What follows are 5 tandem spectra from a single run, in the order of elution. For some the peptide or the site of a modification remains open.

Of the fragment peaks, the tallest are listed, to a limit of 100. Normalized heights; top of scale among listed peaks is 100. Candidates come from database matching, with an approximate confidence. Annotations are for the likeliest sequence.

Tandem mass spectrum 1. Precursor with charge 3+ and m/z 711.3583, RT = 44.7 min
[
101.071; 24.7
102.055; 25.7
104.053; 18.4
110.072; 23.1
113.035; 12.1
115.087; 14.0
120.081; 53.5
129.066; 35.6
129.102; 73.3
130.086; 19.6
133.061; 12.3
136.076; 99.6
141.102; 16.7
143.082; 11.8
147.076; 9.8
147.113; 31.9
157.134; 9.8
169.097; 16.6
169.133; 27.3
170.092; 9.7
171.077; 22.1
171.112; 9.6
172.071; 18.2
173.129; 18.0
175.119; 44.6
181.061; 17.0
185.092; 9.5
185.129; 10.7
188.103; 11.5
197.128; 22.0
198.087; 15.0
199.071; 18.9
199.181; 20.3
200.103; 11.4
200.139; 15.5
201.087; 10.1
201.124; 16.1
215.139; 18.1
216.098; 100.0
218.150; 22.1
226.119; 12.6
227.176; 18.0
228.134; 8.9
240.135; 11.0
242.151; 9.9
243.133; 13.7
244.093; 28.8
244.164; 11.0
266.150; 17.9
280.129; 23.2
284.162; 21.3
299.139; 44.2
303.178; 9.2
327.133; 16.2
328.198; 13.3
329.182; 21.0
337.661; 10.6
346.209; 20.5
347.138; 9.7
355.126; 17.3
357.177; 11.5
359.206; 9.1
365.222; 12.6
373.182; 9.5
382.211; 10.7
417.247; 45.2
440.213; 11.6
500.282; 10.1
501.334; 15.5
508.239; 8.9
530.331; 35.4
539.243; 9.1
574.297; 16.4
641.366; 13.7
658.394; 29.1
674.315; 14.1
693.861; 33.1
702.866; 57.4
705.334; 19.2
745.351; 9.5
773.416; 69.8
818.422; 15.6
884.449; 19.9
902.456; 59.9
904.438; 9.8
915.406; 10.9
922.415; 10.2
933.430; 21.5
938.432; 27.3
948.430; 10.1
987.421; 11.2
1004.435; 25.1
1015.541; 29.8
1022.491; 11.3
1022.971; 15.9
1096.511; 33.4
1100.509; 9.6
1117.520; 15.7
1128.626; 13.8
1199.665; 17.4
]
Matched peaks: 147.113 (y1+ +K), 218.150 (y2+ +A), 346.209 (y3+ +Q), 417.247 (y4+ +A), 530.331 (y5+ +L), 658.394 (y6+ +Q), 773.416 (y7+ +N(deam)), 902.456 (y8+ +E), 1015.541 (y9+ +L), 1128.626 (y10+ +L), 1199.665 (y11+ +A), 216.098 (b2+ +TN), 347.138 (b3+ +M), 1004.435 (b9+), 1117.520 (b10+ +L), 129.102 (y1-H2O+), 130.086 (y1-NH3+), 200.139 (y2-H2O+), 201.124 (y2-NH3+), 328.198 (y3-H2O+), 329.182 (y3-NH3+), 641.366 (y6-NH3+), 884.449 (y8-H2O+), 198.087 (b2-H2O+), 199.071 (b2-NH3+), 188.103 (a2+), 357.177 (internal-N(deam)QL), 101.071 (Imm-Q), 102.055 (Imm-E), 104.053 (Imm-M)
Possible sequences: {"TNMEDDKVALLEN(deam)QLAQAK": 0.98}
Molecular formula: C89H150N24O34S

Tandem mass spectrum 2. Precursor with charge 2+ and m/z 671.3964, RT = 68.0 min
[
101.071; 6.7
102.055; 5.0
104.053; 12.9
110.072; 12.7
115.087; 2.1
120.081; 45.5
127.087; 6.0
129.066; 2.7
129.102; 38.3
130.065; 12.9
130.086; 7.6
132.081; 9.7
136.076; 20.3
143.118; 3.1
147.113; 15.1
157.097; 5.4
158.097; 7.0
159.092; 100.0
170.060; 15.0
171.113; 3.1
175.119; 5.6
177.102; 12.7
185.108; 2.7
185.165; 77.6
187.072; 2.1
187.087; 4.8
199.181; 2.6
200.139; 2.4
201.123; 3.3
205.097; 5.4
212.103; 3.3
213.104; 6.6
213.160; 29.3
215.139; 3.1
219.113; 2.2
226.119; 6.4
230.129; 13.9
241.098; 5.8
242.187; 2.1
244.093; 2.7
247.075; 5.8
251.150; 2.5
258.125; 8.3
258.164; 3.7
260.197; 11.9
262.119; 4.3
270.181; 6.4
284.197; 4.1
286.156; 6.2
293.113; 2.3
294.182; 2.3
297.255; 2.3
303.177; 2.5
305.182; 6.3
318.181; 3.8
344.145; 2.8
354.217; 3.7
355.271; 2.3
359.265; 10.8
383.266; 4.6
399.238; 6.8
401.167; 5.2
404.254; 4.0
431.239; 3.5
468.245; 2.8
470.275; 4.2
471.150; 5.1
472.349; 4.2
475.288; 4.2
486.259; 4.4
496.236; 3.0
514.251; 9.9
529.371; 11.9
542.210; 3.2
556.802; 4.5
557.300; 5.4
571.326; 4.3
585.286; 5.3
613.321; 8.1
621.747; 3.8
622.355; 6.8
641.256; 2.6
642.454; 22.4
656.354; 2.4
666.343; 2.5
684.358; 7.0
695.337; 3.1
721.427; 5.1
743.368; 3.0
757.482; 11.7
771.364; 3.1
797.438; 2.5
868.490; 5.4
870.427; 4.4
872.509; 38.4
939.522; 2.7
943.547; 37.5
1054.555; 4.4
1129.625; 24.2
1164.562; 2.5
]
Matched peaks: 147.113 (y1+ +K), 260.197 (y2+ +L), 359.265 (y3+ +V), 472.349 (y4+ +L), 529.371 (y5+ +G), 642.454 (y6+ +L), 757.482 (y7+ +D), 872.509 (y8+ +N(deam)), 943.547 (y9+ +A), 1129.625 (y10+ +W), 213.160 (b2+ +IV), 399.238 (b3+ +W), 470.275 (b4+ +A), 129.102 (y1-H2O+), 130.086 (y1-NH3+), 242.187 (y2-H2O+), 556.802 (y10-NH3++), 185.165 (a2+), 143.118 (internal-LG-CO), 171.113 (internal-LG), 187.072 (internal-AN(deam)), 230.129 (internal-WA-CO), 258.125 (internal-WA), 270.181 (internal-GLV), 284.197 (internal-LGL), 286.156 (internal-VW), 344.145 (internal-N(deam)DL), 383.266 (internal-LGLV), 401.167 (internal-N(deam)DLG), 159.092 (Imm-W), 557.300 (y10-NH3++ isotope)
Possible sequences: {"IVWAN(deam)DLGLVLK": 0.99}
Molecular formula: C64H104N14O17

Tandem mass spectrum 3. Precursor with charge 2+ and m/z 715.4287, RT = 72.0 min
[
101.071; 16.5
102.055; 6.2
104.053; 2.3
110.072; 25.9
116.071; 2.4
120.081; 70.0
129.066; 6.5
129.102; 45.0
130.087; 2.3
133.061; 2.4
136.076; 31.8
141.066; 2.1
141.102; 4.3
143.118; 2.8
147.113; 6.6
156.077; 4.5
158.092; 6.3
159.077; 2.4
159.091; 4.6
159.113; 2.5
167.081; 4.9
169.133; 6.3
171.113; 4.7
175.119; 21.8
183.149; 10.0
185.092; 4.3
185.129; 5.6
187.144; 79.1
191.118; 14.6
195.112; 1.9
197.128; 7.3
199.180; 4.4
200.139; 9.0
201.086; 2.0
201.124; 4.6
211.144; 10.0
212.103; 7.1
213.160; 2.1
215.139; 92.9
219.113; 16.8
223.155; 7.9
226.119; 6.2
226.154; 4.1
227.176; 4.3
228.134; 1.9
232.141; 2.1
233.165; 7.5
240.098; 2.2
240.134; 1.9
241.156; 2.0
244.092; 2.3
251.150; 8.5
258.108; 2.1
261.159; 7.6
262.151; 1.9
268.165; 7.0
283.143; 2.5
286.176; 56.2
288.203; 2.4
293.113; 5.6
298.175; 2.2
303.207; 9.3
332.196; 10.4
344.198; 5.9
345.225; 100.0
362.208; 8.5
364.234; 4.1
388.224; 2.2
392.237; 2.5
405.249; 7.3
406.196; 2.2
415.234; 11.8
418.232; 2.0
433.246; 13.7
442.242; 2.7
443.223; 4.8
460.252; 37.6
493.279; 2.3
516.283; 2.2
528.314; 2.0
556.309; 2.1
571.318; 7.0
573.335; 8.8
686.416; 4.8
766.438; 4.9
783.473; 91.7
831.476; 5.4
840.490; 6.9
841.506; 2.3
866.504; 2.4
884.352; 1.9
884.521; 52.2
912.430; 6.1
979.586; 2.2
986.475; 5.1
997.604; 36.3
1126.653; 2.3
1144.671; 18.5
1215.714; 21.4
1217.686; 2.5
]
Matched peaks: 175.119 (y1+ +R), 288.203 (y2+ +L), 345.225 (y3+ +G), 460.252 (y4+ +N(deam)), 573.335 (y5+ +I), 686.416 (y6+ +I), 783.473 (y7+ +P), 392.237 (y7++), 884.521 (y8+ +T), 997.604 (y9+ +L), 1144.671 (y10+ +F), 1215.714 (y11+ +A), 215.139 (b2+ +TL), 286.176 (b3+ +A), 433.246 (b4+ +F), 158.092 (y1-NH3+), 442.242 (y4-H2O+), 443.223 (y4-NH3+), 556.309 (y5-NH3+), 866.504 (y8-H2O+), 979.586 (y9-H2O+), 1126.653 (y10-H2O+), 197.128 (b2-H2O+), 268.165 (b3-H2O+), 415.234 (b4-H2O+), 528.314 (b5-H2O+), 187.144 (a2+), 405.249 (a4+), 143.118 (internal-GL-CO), 171.113 (internal-GL), 183.149 (internal-PI-CO), 185.129 (internal-LA), 191.118 (internal-AF-CO), 199.180 (internal-II-CO), 211.144 (internal-PI), 219.113 (internal-AF), 227.176 (internal-II), 233.165 (internal-FL-CO), 261.159 (internal-FL), 332.196 (internal-LAF), 344.198 (internal-FLT-H2O), 362.208 (internal-FLT), 120.081 (Imm-F)
Possible sequences: {"TLAFLTPIIN(deam)GLR": 0.99}
Molecular formula: C67H112N16O18

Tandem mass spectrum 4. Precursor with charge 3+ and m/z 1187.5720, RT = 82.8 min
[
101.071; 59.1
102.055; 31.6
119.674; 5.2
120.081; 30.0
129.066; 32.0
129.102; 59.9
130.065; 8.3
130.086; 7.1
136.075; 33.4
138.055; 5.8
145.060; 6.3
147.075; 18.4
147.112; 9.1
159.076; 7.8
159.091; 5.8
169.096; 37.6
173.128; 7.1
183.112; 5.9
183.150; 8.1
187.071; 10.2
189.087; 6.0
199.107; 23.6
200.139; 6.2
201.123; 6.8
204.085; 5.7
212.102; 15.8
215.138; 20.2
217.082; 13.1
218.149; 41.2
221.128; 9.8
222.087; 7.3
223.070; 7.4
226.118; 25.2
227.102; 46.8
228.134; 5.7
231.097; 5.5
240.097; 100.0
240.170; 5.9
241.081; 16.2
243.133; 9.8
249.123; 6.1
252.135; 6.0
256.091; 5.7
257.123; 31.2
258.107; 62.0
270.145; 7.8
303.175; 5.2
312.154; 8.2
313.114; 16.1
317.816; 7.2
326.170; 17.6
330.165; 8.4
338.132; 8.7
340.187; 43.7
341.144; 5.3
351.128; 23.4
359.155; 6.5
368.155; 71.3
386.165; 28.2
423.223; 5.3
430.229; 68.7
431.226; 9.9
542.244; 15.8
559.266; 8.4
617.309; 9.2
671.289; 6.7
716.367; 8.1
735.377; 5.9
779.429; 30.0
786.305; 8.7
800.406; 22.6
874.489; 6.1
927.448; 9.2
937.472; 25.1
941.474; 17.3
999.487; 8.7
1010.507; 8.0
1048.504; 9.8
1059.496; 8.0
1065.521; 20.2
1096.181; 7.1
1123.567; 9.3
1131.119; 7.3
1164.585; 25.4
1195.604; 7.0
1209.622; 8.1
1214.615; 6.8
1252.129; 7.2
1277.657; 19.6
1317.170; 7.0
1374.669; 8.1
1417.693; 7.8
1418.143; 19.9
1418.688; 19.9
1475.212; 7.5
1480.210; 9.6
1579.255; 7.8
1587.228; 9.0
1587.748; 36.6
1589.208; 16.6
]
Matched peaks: 147.112 (y1+ +K), 218.149 (y2+ +A), 430.229 (y4+ +PD), 559.266 (y5+ +E), 800.406 (y7+ +LQ), 937.472 (y8+ +H), 1065.521 (y9+ +Q), 1164.585 (y10+ +V), 1277.657 (y11+ +L), 1010.507 (y17++), 1317.170 (y22++), 1374.669 (y23++ +D), 1587.748 (y27++), 258.107 (b2+ +EQ), 386.165 (b3+ +Q), 129.102 (y1-H2O+), 130.086 (y1-NH3+), 200.139 (y2-H2O+), 201.123 (y2-NH3+), 542.244 (y5-NH3+), 1048.504 (y9-NH3+), 1579.255 (y27-NH3++), 240.097 (b2-H2O+), 241.081 (b2-NH3+), 368.155 (b3-H2O+), 102.055 (a1+), 312.154 (internal-ELS-H2O), 330.165 (internal-ELS), 340.187 (internal-PEL), 671.289 (internal-PELSDE), 101.071 (Imm-Q)
Possible sequences: {"EQQPELSDEDQQLQ(deam)EELELLVQHLQEPDAK as its M+1 isotope": 0.60, "EQQPELSDEDQ(deam)QLQEELELLVQHLQEPDAK as its M+1 isotope": 0.10, "EQQPELSDEDQ(deam)QLQ(deam)EELELLVQHLQEPDAK": 0.10, "EQQPELSDEDQQ(deam)LQ(deam)EELELLVQHLQEPDAK": 0.05}

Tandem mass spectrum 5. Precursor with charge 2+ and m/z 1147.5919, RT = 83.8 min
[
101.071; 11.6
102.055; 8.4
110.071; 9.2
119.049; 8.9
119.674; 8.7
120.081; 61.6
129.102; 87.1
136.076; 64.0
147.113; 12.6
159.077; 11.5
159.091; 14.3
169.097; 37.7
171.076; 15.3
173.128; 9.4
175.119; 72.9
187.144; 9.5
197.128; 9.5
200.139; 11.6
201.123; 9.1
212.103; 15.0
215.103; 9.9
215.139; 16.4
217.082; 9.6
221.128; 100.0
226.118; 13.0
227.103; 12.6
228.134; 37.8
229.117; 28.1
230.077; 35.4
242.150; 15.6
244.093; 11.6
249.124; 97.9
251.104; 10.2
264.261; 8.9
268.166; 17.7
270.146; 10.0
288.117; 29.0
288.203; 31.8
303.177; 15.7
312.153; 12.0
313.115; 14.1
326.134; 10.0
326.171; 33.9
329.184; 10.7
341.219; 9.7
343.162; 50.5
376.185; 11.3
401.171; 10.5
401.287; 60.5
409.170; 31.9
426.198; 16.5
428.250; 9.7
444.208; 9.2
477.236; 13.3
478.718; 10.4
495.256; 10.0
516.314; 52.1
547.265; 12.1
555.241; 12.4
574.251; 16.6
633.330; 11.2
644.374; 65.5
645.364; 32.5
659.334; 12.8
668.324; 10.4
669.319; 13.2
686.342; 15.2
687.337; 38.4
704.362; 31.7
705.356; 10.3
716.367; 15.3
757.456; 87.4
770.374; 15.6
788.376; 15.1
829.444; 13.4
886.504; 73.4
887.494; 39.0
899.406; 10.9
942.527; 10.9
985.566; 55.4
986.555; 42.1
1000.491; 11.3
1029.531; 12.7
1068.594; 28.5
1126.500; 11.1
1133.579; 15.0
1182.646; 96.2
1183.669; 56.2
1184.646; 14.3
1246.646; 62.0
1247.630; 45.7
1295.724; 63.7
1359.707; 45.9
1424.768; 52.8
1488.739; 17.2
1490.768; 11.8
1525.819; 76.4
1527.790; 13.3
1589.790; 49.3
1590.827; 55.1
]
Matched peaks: 175.119 (y1+ +R), 288.203 (y2+ +I), 401.287 (y3+ +I), 516.314 (y4+ +D), 644.374 (y5+ +Q), 757.456 (y6+ +I), 886.504 (y7+ +E), 985.566 (y8+ +V), 1246.646 (y10+ +NM(ox)), 249.124 (b2+ +TF), 477.236 (b4+ +LD), 704.362 (b6+ +NL), 1182.646 (y10-CH4SO+), 1295.724 (y11-CH4SO+), 1424.768 (y12-CH4SO+), 1525.819 (y13-CH4SO+), 574.251 (b5-NH3+), 687.337 (b6-NH3+), 788.376 (b7-NH3+), 1029.531 (b9-H2O+), 221.128 (a2+), 329.184 (internal-NLT), 343.162 (internal-LDN), 376.185 (internal-FLD), 444.208 (internal-DNLT), 101.071 (Imm-Q), 102.055 (Imm-E), 120.081 (Imm-F)
Possible sequences: {"TFLDNLTELNM(ox)VEIQDIIR as its M+1 isotope": 0.90, "TFLDNLTELN(deam)M(ox)VEIQDIIR": 0.05}
Molecular formula: C100H165N25O34S

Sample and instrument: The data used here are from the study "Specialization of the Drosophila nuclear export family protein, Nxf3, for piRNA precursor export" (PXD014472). The sample was sourced from Drosophila melanogaster. For digestion, trypsin was used. The fragmentation method was HCD, and the measurements were made on Q Exactive HF.